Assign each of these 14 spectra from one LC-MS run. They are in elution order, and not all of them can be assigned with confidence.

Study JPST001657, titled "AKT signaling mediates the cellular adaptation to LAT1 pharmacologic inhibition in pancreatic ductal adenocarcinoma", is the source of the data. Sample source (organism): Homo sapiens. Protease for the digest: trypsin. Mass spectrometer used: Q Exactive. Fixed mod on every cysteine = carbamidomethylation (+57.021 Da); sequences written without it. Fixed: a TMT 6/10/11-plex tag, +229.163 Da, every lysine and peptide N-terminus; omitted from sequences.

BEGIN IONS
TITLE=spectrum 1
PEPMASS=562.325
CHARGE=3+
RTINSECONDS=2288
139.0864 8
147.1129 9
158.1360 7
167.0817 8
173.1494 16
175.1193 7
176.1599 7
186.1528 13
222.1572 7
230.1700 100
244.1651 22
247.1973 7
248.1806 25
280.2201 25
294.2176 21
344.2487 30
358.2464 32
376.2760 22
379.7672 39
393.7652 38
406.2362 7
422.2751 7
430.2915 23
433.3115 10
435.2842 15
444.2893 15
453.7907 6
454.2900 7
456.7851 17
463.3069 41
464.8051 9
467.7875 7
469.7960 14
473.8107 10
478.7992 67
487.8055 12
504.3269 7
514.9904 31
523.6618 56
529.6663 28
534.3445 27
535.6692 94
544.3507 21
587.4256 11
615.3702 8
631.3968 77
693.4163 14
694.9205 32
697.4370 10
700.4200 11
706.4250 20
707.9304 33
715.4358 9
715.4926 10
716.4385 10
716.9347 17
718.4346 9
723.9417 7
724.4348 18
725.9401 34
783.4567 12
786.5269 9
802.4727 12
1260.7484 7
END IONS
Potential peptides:
1. KQAT[Phospho]SPASK 0.55
2. KQATS[Phospho]PASK 0.45
Source protein: Nucleolar transcription factor 1 (UBTF, P17480)
Taxon: Homo sapiens
Marked peaks, assuming the first: {"intact tag": 230.17, "y4": 631.40, "b5-H3PO4++": 478.80, "y2": 463.31, "b3++": 393.77, "b2++": 358.25, "precursor-H3PO4+++": 529.67, "y3": 534.34, "y1": 376.28, "b1++": 294.22, "b4-H3PO4++": 435.28, "b1": 587.43, "y5-H2O": 700.42, "b2": 715.49, "y5": 718.43, "b3": 786.53}

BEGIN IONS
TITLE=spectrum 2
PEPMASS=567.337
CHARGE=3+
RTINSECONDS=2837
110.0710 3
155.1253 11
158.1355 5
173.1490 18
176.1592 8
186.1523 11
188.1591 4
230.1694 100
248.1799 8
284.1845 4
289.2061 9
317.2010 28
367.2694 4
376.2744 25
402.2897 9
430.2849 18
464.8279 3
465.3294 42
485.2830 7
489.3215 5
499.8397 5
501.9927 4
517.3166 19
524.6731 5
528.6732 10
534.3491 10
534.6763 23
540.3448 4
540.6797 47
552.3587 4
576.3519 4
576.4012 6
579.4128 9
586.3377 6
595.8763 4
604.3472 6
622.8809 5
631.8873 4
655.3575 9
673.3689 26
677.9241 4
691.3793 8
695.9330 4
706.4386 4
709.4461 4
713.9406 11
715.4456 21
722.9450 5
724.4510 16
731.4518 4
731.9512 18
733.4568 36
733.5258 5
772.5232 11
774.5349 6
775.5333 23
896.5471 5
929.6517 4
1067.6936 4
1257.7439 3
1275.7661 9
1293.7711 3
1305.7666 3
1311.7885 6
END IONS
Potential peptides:
1. SLSSS[Phospho]PVKK 0.99
Modifications: phosphorylation on S5
Explained intensity: 45%
Source protein: Cdc42 effector protein 4 (CDC42EP4, Q9H3Q1)
Taxon: Homo sapiens
Marked peaks: {"intact tag": 230.17, "y4++": 465.33, "b1": 317.20, "b5-H3PO4": 673.37, "y1": 376.27, "precursor-H3PO4+++": 534.68, "b3": 517.32, "b2": 430.28, "a2": 402.29, "a1": 289.21, "b4": 604.35, "b4-H2O": 586.34, "a3": 489.32, "y2": 733.53, "y5-H3PO4++": 499.84, "y4": 929.65, "y2++": 367.27, "a4": 576.35}

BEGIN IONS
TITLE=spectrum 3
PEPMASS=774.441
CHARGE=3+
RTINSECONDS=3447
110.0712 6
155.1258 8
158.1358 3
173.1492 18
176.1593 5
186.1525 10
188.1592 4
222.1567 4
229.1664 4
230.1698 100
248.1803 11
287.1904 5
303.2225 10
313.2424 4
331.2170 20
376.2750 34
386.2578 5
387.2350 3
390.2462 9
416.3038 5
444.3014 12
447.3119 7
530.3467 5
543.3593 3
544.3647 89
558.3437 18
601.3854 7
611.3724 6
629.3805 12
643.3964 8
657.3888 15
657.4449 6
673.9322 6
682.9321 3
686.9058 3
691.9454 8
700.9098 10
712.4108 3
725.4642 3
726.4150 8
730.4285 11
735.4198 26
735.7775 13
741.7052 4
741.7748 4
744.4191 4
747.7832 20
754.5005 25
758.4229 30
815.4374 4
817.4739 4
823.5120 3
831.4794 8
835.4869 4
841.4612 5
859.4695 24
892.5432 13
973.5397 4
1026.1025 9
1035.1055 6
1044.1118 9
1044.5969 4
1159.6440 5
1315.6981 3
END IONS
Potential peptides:
1. TLNAETPKSS[Phospho]PLPAK 0.98
Modifications: phosphorylation on S10
Explained intensity: 67%
Source protein: 7SK snRNA methylphosphate capping enzyme (MEPCE, Q7L2J0)
Taxon: Homo sapiens
Marked peaks: {"intact tag": 230.17, "y3": 544.36, "y1": 376.28, "b5": 758.42, "b10-H3PO4++": 735.42, "y5": 754.50, "b6": 859.47, "b1": 331.22, "b3": 558.34, "b8++": 657.39, "b4": 629.38, "b2": 444.30, "a5": 730.43, "a1": 303.22, "b9++": 700.91, "a6": 831.48, "int(TPKS)": 643.40, "y2": 447.31, "a4": 601.39, "b4-H2O": 611.37, "y4": 657.44, "b6-H2O": 841.46, "a3": 530.35, "a2": 416.30, "precursor-H3PO4+++": 741.77, "y9-H3PO4++": 682.93}

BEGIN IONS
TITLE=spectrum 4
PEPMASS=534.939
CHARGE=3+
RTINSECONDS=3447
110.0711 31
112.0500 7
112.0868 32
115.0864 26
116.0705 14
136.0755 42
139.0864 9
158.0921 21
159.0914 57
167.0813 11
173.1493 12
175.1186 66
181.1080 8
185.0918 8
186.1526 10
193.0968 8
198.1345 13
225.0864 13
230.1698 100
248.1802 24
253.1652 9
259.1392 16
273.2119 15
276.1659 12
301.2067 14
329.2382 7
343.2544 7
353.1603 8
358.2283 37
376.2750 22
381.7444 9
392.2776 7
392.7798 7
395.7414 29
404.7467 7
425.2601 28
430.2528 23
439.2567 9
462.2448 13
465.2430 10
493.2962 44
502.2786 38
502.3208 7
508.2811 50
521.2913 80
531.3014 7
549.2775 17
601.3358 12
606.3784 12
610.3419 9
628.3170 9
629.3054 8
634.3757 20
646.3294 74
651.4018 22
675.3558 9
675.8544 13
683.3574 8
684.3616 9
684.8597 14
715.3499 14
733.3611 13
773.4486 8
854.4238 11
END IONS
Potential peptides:
1. AGYLRS[Phospho]PSWTR 0.99
Modifications: phosphorylation on S6
Explained intensity: 63%
Source protein: Dysbindin domain-containing protein 1 (DBNDD1, Q9H9R9)
Taxon: Homo sapiens
Marked peaks: {"intact tag": 230.17, "b3": 521.29, "y5": 646.33, "y1": 175.12, "imm. W": 159.09, "a3": 493.30, "imm. Y": 136.08, "precursor-H3PO4+++": 502.28, "b2": 358.23, "imm. R-NH3": 112.09, "b5++": 395.74, "b6-H3PO4++": 430.25, "y1-NH3": 158.09, "b4": 634.38, "y4": 549.28, "y2-NH3": 259.14, "a1": 273.21, "y6-H3PO4": 715.35, "b1": 301.21, "y3": 462.24, "a4": 606.38, "y2": 276.17, "int(PS-H2O)": 167.08, "y5-H2O": 628.32, "int(PS)": 185.09, "y5-NH3": 629.31, "b5-NH3": 773.45}

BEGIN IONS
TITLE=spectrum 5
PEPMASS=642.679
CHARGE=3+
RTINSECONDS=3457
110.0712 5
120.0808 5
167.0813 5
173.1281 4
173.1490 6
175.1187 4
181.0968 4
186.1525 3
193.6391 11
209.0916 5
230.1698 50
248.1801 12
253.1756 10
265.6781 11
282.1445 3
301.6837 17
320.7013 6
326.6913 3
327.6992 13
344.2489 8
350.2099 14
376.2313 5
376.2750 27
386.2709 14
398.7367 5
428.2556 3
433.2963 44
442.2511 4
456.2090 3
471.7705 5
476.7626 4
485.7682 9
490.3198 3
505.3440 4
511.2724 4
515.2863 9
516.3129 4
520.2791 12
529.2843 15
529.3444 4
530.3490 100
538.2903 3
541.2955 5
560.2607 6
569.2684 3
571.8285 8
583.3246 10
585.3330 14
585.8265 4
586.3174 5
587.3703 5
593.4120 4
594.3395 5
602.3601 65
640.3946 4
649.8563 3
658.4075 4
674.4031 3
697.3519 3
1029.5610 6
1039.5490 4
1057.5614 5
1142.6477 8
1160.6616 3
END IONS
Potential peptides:
1. RFS[Phospho]PPSSSLQPGK 0.99
Modifications: phosphorylation on S3
Explained intensity: 66%
Source protein: Runt-related transcription factor 2 (RUNX2, Q13950)
Taxon: Homo sapiens
Marked peaks: {"y3": 530.35, "b3-H3PO4": 602.36, "intact tag": 230.17, "y2": 433.30, "y1": 376.28, "b3-H3PO4++": 301.68, "b8-H3PO4++": 529.28, "b4-H3PO4++": 350.21, "b1": 386.27, "y3++": 265.68, "b1++": 193.64, "b7-H3PO4++": 485.77, "b5-H3PO4++": 398.74, "imm. F": 120.08, "b8-H3PO4": 1057.56, "y4-H2O": 640.39, "b9-H3PO4++": 585.83, "a2": 505.34, "b6-H3PO4++": 442.25, "y4": 658.41, "b2-NH3": 516.31, "b10-H3PO4++": 649.86, "int(PPS)": 282.14, "b8-H2O++": 569.27, "y11++": 697.35, "int(PPSSS)": 456.21}

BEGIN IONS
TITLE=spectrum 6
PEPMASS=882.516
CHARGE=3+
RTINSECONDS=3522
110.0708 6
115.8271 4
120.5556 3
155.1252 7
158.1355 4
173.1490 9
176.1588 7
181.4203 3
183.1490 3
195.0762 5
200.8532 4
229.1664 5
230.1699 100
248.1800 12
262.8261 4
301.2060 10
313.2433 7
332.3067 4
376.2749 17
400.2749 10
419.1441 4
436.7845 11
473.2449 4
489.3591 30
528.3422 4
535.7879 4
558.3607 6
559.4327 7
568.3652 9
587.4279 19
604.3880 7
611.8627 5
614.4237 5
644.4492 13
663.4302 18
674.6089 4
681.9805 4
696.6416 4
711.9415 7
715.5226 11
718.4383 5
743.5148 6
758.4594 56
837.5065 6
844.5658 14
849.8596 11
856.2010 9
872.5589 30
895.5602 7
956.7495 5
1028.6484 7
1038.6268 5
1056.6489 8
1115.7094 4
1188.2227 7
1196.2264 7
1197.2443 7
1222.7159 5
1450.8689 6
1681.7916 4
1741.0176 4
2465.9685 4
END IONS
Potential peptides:
1. KGVEPSPS[Phospho]PIKPGDIK 0.95
Modifications: phosphorylation on S8
Explained intensity: 65%
Source protein: Ubiquitin recognition factor in ER-associated degradation protein 1 (UFD1, Q92890)
Taxon: Homo sapiens
Marked peaks: {"intact tag": 230.17, "y5": 758.46, "y2": 489.36, "b4": 872.56, "b1": 587.43, "y8++": 663.43, "y1": 376.27, "a4": 844.57, "b2": 644.45, "b4++": 436.78, "a3": 715.52, "precursor-H3PO4+++": 849.86, "b6": 1056.65, "b11-H3PO4++": 895.56, "a1": 559.43, "a6": 1028.65, "y3": 604.39, "b3": 743.51, "int(PIKPGD)": 837.51, "y6++": 558.36, "b8-H3PO4": 1222.72, "b8-H3PO4++": 611.86, "b6-H2O": 1038.63, "y6": 1115.71}

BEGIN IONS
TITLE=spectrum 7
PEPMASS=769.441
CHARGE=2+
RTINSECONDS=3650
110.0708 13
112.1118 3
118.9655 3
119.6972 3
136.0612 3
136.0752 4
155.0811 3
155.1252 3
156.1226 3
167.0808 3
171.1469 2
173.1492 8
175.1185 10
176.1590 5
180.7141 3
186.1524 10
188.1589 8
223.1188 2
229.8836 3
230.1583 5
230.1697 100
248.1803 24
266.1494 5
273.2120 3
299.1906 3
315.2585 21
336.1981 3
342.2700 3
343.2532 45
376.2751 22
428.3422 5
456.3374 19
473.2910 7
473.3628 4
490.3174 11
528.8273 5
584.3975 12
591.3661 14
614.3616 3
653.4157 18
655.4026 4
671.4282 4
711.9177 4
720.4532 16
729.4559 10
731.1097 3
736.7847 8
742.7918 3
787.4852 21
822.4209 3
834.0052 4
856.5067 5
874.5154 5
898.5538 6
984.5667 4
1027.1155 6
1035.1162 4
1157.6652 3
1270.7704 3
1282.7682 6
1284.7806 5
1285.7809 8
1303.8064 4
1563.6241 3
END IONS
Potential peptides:
1. LIQS[Phospho]PVTNK 0.99
Modifications: phosphorylation on S4
Explained intensity: 56%
Source protein: Glucosaminyl-phosphatidylinositol-acyltransferase PIGW (PIGW, Q7Z7B1)
Taxon: Homo sapiens
Marked peaks: {"intact tag": 230.17, "b1": 343.25, "y1": 376.28, "a1": 315.26, "y5": 787.49, "b2": 456.34, "b4-H3PO4": 653.42, "precursor-H3PO4++": 720.45, "y3": 591.37, "b3": 584.40, "y2": 490.32, "y2-NH3": 473.29, "y6-H3PO4": 856.51, "a2": 428.34, "y7-H3PO4": 984.57}

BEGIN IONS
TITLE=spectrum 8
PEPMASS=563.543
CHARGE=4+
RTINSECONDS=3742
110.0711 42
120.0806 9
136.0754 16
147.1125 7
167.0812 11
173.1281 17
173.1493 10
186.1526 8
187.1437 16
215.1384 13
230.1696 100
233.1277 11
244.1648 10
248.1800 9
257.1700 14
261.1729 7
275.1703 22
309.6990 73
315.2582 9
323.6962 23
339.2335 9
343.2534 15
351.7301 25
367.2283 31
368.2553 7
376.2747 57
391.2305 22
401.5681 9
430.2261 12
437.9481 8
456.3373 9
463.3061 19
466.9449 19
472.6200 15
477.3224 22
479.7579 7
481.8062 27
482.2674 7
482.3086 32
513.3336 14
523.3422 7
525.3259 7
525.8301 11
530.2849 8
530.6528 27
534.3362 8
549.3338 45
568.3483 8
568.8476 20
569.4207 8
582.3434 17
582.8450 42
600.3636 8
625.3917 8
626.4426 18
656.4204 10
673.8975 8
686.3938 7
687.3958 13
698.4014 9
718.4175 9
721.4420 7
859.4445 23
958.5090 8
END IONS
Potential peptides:
1. HLS[Phospho]PYATLTVGDSSHK 0.99
Modifications: phosphorylation on S3
Explained intensity: 40%
Source protein: Extended synaptotagmin-1 (ESYT1, Q9BSJ8)
Taxon: Homo sapiens
Marked peaks: {"intact tag": 230.17, "y1": 376.27, "b3-H3PO4": 549.33, "imm. H": 110.07, "b1": 367.23, "b4-H3PO4++": 323.70, "y6": 859.44, "b3-H3PO4++": 275.17, "imm. Y": 136.08, "y2": 513.33, "y2++": 257.17, "y4": 687.40, "y6++": 430.23, "a1": 339.23, "y8++": 530.28, "y3": 600.36, "y7": 958.51, "y7++": 479.76}

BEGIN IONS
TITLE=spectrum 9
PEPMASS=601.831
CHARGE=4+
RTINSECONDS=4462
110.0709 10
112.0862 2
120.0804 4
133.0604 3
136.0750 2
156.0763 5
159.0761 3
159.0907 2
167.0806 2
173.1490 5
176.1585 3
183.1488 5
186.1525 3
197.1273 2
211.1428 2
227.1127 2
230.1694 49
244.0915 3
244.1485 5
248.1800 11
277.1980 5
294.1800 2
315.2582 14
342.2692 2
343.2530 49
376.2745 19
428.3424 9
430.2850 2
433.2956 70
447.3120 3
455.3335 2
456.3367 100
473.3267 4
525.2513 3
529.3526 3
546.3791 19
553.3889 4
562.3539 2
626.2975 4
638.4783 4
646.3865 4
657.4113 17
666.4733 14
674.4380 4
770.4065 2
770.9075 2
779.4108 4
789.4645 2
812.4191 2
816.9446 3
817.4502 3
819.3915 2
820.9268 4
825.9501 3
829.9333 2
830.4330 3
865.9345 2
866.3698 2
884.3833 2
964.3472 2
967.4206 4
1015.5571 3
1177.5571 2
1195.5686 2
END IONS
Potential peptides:
1. LIPITGGNARS[Phospho]PEDQLGK 0.95
Modifications: phosphorylation on S11
Explained intensity: 79%
Source protein: Protein TASOR (TASOR, Q9UK61)
Taxon: Homo sapiens
Marked peaks: {"b2": 456.34, "y2": 433.30, "intact tag": 230.17, "b1": 343.25, "y1": 376.27, "y3": 546.38, "y4-NH3": 657.41, "a1": 315.26, "b4": 666.47, "a2": 428.34, "int(IP-CO)": 183.15, "b3": 553.39, "y4": 674.44, "a4": 638.48, "b11-H3PO4++": 646.39, "y14-H3PO4++": 820.93, "b14-H3PO4++ iso1": 817.45, "int(TG)": 159.08, "int(DQ)": 244.09, "y7": 1015.56, "b14-H3PO4++": 816.94, "y3-NH3": 529.35, "b14++": 865.93, "y5": 789.46, "y13-H3PO4++ iso1": 770.91, "imm. R-NH3": 112.09, "y13++": 819.39, "y13-H3PO4++": 770.41, "int(IP)": 211.14}

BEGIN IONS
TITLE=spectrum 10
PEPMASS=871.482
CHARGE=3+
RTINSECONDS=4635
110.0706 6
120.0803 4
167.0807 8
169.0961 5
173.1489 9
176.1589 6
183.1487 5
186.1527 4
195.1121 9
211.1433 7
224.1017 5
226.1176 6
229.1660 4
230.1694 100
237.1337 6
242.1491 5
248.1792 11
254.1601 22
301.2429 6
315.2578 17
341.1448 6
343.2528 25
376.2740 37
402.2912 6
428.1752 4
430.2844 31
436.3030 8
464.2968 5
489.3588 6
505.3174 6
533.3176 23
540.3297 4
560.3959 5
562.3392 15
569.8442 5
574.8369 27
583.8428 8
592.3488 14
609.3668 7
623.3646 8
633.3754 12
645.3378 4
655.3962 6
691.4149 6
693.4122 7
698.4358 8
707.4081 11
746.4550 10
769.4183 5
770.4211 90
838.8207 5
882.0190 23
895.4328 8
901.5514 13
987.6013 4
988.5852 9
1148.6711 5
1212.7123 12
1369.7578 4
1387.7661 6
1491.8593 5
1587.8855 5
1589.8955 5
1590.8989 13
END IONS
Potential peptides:
1. LSPQDPRPLS[Phospho]PGALQLAGEK 0.99
Modifications: phosphorylation on S10
Explained intensity: 53%
Source protein: Histone-lysine N-methyltransferase, H3 lysine-79 specific (DOT1L, Q8TEK3)
Taxon: Homo sapiens
Marked peaks: {"intact tag": 230.17, "b5": 770.42, "y1": 376.27, "b2": 430.28, "b1": 343.25, "a1": 315.26, "y3": 562.34, "y10": 1212.71, "y4": 633.38, "y5": 746.46, "y2": 505.32, "a2": 402.29, "b4": 655.40, "int(PQD)": 341.14, "int(PGA)": 226.12, "precursor-H3PO4+++": 838.82, "y13-H3PO4": 1491.86, "int(PRPL)": 464.30, "int(GAL)": 242.15, "y7": 987.60, "int(SPQD)": 428.18}

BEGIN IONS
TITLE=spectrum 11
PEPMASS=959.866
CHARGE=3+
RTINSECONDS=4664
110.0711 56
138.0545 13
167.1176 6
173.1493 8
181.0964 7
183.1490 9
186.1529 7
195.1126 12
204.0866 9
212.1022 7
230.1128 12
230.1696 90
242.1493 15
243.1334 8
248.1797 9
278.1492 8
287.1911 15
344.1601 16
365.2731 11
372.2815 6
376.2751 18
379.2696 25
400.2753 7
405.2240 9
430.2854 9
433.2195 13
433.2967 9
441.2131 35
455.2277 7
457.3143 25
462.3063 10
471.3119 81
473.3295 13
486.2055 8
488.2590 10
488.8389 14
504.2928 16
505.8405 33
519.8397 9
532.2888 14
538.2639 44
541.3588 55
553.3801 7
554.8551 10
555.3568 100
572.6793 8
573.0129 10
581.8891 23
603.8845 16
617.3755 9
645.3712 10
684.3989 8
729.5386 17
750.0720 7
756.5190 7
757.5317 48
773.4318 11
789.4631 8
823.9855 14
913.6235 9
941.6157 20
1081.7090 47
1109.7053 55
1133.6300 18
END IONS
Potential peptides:
1. GIKPSPAPPPYT[Phospho]PPTHVLQTQI 0.85
2. GIKPSPAPPPY[Phospho]TPPTHVLQTQI 0.05
Modifications: phosphorylation on T12
Explained intensity: 60%
Source protein: Copine-8 (CPNE8, Q86YQ8)
Taxon: Homo sapiens
Marked peaks, assuming the first: {"b7++": 555.36, "intact tag": 230.17, "b5++": 471.31, "imm. H": 110.07, "b7": 1109.71, "b3": 757.53, "a7": 1081.71, "b3++": 379.27, "b5": 941.62, "y10": 1133.63, "a3": 729.54, "b8++": 603.88, "b1": 287.19, "y2-H2O": 242.15, "b12-H3PO4++": 823.99, "int(PPTHV)": 532.29, "int(PPTH)": 433.22, "int(PP)": 195.11, "int(QT)": 230.11, "int(PPTHVL)": 645.37, "b5-H2O++": 462.31, "a5": 913.62, "b6++": 519.84, "y2-NH3": 243.13, "int(PPPY)": 455.23, "int(QT-H2O)": 212.10, "b2": 400.28, "a2": 372.28, "int(PP-CO)": 167.12}

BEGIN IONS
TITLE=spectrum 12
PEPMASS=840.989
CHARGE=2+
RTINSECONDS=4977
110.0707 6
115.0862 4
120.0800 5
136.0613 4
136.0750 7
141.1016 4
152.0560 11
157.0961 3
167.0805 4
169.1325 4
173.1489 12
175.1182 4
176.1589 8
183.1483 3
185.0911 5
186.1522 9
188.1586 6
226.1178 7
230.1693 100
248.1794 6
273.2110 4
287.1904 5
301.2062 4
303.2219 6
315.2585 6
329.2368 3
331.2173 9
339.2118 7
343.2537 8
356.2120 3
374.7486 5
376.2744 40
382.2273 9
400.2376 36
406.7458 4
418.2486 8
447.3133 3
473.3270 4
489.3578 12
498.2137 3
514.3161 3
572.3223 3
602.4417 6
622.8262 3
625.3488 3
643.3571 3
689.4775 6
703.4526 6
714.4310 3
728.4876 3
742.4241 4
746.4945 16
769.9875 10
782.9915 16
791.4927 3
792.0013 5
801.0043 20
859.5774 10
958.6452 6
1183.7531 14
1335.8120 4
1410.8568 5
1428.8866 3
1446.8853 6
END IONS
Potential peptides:
1. TS[Phospho]PQVLGSILK 0.99
Modifications: phosphorylation on S2
Explained intensity: 50%
Source protein: FMR1-interacting protein NUFIP2 (NUFIP2, Q7Z417)
Taxon: Homo sapiens
Marked peaks: {"intact tag": 230.17, "y1": 376.27, "b2-H3PO4": 400.24, "y5": 746.49, "y9": 1183.75, "y2": 489.36, "y6": 859.58, "b1": 331.22, "y7": 958.65, "y4": 689.48, "a1": 303.22, "y3": 602.44, "precursor-H3PO4++": 792.00, "b2": 498.21, "b4-H3PO4": 625.35, "y5-H2O": 728.49}

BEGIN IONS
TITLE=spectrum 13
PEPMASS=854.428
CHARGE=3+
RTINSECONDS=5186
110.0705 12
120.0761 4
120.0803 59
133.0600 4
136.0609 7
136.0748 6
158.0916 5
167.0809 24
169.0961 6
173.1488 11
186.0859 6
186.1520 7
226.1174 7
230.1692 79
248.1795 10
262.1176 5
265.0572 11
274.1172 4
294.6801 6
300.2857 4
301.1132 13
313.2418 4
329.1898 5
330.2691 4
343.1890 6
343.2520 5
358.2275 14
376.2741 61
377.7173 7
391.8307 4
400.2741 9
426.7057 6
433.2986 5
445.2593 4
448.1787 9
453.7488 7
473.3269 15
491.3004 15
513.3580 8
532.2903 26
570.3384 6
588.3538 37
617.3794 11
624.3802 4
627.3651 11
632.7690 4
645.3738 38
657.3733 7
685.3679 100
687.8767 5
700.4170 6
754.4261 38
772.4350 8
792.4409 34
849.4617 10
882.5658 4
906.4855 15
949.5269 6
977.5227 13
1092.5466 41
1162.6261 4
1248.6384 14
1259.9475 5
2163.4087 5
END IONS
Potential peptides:
1. QSSIFGGADVGFSGGIPS[Phospho]PDK 0.99
Modifications: phosphorylation on S18
Explained intensity: 64%
Source protein: UV radiation resistance-associated gene protein (UVRAG, Q9P2Y5)
Taxon: Homo sapiens
Marked peaks: {"intact tag": 230.17, "y1": 376.27, "imm. F": 120.08, "b9": 1092.55, "b4": 645.37, "y5-H3PO4": 754.43, "y3": 588.35, "b5": 792.44, "b3": 532.29, "y2": 491.30, "b7": 906.49, "b11": 1248.64, "b1": 358.23, "b8": 977.52, "int(GGAD)": 301.11, "b4-H2O": 627.37, "int(PS[Phospho])": 265.06, "a4": 617.38, "b6": 849.46, "y4-H3PO4": 657.37, "y5-H3PO4++": 377.72, "y3++": 294.68, "y5++": 426.71, "y3-H2O": 570.34, "int(GGA)": 186.09, "a8": 949.53, "int(FGG)": 262.12, "y4-H3PO4++": 329.19, "b2": 445.26}

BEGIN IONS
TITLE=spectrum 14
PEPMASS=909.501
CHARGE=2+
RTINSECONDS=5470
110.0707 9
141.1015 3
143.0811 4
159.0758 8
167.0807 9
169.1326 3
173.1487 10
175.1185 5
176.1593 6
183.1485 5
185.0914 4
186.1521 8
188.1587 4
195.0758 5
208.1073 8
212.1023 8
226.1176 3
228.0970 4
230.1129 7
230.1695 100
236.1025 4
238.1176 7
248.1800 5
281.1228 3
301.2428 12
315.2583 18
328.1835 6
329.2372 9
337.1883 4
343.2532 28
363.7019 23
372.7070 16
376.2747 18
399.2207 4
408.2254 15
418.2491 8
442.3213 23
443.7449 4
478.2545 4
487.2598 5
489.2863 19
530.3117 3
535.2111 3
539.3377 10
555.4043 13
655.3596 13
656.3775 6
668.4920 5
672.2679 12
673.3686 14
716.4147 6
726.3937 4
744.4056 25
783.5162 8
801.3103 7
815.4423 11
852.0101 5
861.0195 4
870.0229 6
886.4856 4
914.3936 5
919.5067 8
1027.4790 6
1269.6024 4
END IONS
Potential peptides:
1. IVLLDS[Phospho]SLEYK 0.55
2. IVLLDSS[Phospho]LEYK 0.35
Source protein: T-complex protein 1 subunit gamma (CCT3, P49368)
Taxon: Homo sapiens
Marked peaks, assuming the first: {"intact tag": 230.17, "b1": 343.25, "b2": 442.32, "y1": 376.27, "a1": 315.26, "b3": 555.40, "y2": 539.34, "b5": 783.52, "b4": 668.49}